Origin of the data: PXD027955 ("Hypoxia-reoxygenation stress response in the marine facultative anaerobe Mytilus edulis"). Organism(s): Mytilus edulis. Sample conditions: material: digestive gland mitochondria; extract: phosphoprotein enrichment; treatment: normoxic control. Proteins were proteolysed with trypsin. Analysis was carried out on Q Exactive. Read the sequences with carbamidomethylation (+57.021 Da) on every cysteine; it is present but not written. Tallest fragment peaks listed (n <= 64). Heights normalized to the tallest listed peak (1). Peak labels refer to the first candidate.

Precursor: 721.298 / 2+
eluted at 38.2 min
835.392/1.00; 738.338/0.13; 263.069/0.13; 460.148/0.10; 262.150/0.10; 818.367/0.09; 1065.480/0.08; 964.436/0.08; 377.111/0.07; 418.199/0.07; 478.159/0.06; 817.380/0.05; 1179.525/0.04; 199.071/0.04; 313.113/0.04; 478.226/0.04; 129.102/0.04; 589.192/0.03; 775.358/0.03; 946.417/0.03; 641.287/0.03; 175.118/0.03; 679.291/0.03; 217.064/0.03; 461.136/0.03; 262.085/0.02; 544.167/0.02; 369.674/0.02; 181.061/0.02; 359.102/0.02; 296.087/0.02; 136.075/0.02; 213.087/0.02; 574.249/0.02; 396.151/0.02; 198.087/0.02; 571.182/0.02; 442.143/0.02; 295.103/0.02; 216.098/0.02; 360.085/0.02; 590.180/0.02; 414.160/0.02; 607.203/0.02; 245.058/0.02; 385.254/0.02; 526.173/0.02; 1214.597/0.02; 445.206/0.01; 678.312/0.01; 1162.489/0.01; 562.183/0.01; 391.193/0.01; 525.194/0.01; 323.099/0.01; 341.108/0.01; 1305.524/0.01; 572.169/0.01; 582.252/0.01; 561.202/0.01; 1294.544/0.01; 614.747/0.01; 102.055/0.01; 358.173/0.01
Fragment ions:
- y1+, 175.118
- y2+, 262.150
- y3+, 391.193
- y4+, 478.226
- y5+, 641.287
- y6+, 738.338
- y6++, 369.674
- y7+, 835.392
- y7++, 418.199
- y8+, 964.436
- y9+, 1065.480
- y10+, 1179.525
- y11+, 1294.544
- b2+, 263.069
- b3+, 377.111
- b4+, 478.159
- b5+, 607.203
- y7-H2O+, 817.380
- y7-NH3+, 818.367
- y8-H2O+, 946.417
- y10-NH3+, 1162.489
- b2-CH4SO+, 199.071
- b2-H2O+, 245.058
- b3-CH4SO+, 313.113
- b3-H2O+, 359.102
- b3-NH3+, 360.085
- b4-CH4SO+, 414.160
- b4-H2O+, 460.148
- b4-NH3+, 461.136
- b5-H2O+, 589.192
- b5-NH3+, 590.180
- int. NT-H2O, 198.087
- int. NT, 216.098
- int. PPY, 358.173
- int. PPYS, 445.206
- int. PPYSE, 574.249
- imm E, 102.055
- imm Y, 136.075
Interpretation: M(+15.99)DNTEPPYSESR
Chance of being right: 0.99
Also possible: none close
Modified residues: oxidation on M1
Molecular formula: C58H88N16O25S
Share of listed intensity explained: 84%
Backbone bonds with an ion: 11 of 11
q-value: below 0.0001
Measured neutral mass: 1440.581 Da